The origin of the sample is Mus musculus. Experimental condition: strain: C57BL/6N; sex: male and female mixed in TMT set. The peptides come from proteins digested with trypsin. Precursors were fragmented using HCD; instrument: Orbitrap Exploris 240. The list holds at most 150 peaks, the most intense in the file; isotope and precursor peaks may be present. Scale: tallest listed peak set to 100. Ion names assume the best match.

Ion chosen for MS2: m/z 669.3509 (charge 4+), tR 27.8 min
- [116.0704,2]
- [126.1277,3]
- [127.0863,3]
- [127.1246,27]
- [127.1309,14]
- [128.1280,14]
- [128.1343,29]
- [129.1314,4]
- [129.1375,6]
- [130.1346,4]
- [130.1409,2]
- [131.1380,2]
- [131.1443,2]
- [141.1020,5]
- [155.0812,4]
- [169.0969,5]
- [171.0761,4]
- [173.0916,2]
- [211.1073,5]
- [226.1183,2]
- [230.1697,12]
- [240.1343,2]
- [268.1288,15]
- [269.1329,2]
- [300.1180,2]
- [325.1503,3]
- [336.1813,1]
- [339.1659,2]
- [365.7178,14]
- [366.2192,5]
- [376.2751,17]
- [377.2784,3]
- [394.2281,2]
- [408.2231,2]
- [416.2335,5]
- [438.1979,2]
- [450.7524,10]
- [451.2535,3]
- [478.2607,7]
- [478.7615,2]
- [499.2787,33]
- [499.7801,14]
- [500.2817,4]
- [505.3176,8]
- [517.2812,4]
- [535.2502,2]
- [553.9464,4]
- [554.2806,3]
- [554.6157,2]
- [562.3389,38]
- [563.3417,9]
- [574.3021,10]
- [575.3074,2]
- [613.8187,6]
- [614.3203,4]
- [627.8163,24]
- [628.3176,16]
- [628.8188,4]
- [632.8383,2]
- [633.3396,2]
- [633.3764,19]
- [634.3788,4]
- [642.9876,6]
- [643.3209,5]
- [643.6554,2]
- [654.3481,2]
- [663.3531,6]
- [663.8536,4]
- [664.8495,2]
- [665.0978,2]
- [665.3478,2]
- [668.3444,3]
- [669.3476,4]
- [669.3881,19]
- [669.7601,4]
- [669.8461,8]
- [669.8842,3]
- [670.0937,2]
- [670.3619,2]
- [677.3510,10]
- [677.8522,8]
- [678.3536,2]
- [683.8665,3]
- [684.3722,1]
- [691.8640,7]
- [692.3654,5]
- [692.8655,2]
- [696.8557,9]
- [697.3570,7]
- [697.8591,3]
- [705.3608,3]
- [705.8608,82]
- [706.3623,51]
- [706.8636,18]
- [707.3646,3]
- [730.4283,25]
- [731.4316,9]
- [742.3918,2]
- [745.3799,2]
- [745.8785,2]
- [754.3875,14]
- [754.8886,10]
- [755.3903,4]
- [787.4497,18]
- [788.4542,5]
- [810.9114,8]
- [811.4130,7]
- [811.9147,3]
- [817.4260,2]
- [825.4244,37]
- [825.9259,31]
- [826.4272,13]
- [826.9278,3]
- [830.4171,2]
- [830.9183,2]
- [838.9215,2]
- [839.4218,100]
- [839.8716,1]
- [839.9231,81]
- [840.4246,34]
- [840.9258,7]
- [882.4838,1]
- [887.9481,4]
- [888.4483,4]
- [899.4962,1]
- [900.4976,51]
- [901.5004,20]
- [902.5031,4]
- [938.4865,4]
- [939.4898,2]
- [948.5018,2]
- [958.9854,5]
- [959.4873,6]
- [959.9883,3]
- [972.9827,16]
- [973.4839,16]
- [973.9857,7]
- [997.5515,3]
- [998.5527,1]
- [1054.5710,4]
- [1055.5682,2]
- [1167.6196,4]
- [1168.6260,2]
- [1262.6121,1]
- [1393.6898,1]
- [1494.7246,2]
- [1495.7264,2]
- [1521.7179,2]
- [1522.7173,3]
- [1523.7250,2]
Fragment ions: y(1) +K(tmt) = 376.2751 | y(2) +E = 505.3176 | y(3) +G = 562.3389 | y(4) +A = 633.3764 | y(5) +P = 730.4283 | y(5)^2 = 365.7178 | y(6) +G = 787.4497 | y(6)^2 = 394.2281 | y(7) +P(ox) = 900.4976 | y(7)^2 = 450.7524 | y(8) +P = 997.5515 | y(8)^2 = 499.2787 | y(9) +G = 1054.5710 | y(10) +P(ox) = 1167.6196 | y(11)^2 +P = 632.8383 | y(17)^2 = 938.4865 | b(2) +(tmt)-GE = 416.2335 | b(3) +T = 517.2812 | b(4) +G = 574.3021 | b(6) +PA = 742.3918 | b(8)^2 +GR = 478.2607 | b(11)^2 +P(ox)GE = 627.8163 | b(12)^2 +V = 677.3510 | b(13)^2 +G = 705.8608 | b(14)^2 +P = 754.3875 | b(15)^2 +P(ox) = 810.9114 | b(16)^2 +G = 839.4218 | b(17)^2 +P = 887.9481 | b(19)^2 +P(ox)G = 972.9827 | y(7)-H2O = 882.4838 | b(13)-NH3 = 1393.6898 | b(13)-H2O^2 = 696.8557 | b(14)-H2O^2 = 745.3799 | b(16)-H2O^2 = 830.4171 | precursor-NH3^4 = 665.0978 | precursor^4 = 669.3476 | internal GP-CO = 127.0863 | internal PA-CO = 141.1020 | internal GP = 155.0812 | internal PA = 169.0969 | internal P(ox)G = 171.0761 | internal PP(ox) = 211.1073 | internal GPA = 226.1183 | internal GPP(ox) = 268.1288 | internal P(ox)GE = 300.1180 | internal GPP(ox)G = 325.1503 | internal P(ox)GPA = 339.1659 | internal P(ox)GPP(ox)G = 438.1979 | internal PP(ox)GPP(ox)G = 535.2502 | whole tag = 230.1697 | reporter = 126.1277 | reporter = 127.1246 | reporter = 127.1309 | reporter = 128.1280 | reporter = 128.1343 | reporter = 129.1314 | reporter = 129.1375 | reporter = 130.1346 | reporter = 130.1409 | reporter = 131.1380 | reporter = 131.1443 | internal GPP(ox) M+1 = 269.1329 | y(5)^2 M+1 = 366.2192 | y(1) M+1 = 377.2784 | y(7)^2 M+1 = 451.2535 | b(8)^2 M+1 = 478.7615 | y(8)^2 M+1 = 499.7801 | y(8)^2 M+2 = 500.2817 | y(3) M+1 = 563.3417 | b(4) M+1 = 575.3074 | b(11)^2 M+1 = 628.3176 | b(11)^2 M+2 = 628.8188 | y(11)^2 M+1 = 633.3396 | y(4) M+1 = 634.3788 | precursor-NH3^4 M+1 = 665.3478 | b(12)^2 M+1 = 677.8522 | b(12)^2 M+2 = 678.3536 | b(13)-H2O^2 M+1 = 697.3570 | b(13)-H2O^2 M+2 = 697.8591 | b(13)^2 M+1 = 706.3623 | b(13)^2 M+2 = 706.8636 | b(13)^2 M+3 = 707.3646 | y(5) M+1 = 731.4316 | b(14)-H2O^2 M+1 = 745.8785 | b(14)^2 M+1 = 754.8886 | b(14)^2 M+2 = 755.3903 | y(6) M+1 = 788.4542 | b(15)^2 M+1 = 811.4130 | b(15)^2 M+2 = 811.9147 | b(16)-H2O^2 M+1 = 830.9183 | b(16)^2 M+1 = 839.9231 | b(16)^2 M+2 = 840.4246 | b(16)^2 M+3 = 840.9258 | b(17)^2 M+1 = 888.4483 | y(7) M+1 = 901.5004 | y(7) M+2 = 902.5031 | b(19)^2 M+1 = 973.4839 | b(19)^2 M+2 = 973.9857 | y(8) M+1 = 998.5527 | y(9) M+1 = 1055.5682 | y(10) M+1 = 1168.6260
Sequence: (tmt)-GETGPAGRP(ox)GEVGPP(ox)GPP(ox)GPAGEK(tmt), 70%